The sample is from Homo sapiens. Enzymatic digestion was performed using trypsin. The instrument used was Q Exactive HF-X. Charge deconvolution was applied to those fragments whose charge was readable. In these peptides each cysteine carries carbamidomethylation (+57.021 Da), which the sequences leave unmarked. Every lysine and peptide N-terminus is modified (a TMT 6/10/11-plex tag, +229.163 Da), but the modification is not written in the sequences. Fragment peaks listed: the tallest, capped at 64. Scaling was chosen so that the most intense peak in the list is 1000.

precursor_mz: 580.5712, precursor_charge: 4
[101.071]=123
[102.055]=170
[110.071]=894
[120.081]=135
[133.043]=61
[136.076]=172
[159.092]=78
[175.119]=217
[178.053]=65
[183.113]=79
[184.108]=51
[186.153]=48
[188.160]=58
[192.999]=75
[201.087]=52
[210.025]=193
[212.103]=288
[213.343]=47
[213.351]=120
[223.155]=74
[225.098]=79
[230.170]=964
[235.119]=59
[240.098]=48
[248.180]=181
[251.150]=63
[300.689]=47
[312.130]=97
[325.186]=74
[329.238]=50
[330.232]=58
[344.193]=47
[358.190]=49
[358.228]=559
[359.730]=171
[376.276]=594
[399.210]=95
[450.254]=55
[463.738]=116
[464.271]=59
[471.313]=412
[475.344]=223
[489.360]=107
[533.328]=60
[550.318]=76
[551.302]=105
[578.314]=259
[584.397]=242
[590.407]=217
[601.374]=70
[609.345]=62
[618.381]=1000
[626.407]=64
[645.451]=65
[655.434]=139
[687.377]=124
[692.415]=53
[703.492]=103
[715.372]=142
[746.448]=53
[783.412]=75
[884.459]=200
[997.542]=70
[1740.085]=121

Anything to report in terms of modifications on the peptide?
No, none to report.

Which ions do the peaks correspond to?
175.12 = y1, 399.21 = y3, 609.35 = y5, 783.41 = y7, 884.46 = y8, 997.54 = y9, 358.23 = b1, 471.31 = b2, 584.40 = b3, 655.43 = b4, 330.23 = a1, 312.13 = internal SSH, 101.07 = Q immonium, 102.06 = E immonium, 110.07 = H immonium, 230.17 = whole tag

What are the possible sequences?
QLLAEQVSSHITSSPLHSR
Confidence in the match: confident
Alternative assignments: none in contention